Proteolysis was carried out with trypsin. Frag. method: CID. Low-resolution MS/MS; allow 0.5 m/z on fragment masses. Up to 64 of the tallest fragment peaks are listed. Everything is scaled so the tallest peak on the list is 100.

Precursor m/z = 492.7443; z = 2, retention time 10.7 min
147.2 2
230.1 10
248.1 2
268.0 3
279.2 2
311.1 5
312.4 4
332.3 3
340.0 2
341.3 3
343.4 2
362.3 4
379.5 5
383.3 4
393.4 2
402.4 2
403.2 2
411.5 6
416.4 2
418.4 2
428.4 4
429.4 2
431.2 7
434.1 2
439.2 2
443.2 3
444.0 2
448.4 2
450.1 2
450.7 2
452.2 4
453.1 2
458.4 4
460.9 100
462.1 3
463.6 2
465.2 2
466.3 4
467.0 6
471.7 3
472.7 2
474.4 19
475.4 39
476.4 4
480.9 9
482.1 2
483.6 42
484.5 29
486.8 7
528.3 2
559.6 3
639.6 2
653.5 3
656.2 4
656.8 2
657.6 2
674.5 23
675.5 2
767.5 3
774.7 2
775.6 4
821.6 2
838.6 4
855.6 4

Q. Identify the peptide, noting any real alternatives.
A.
* YM(ox)DKVNAK | 99%

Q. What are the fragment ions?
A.
483.6	p-H2O 2+
674.5	y6
431.2	y4
311.1	b2
838.6	b7
332.3	y3
653.5	b5
767.5	b6
675.5	y6 iso1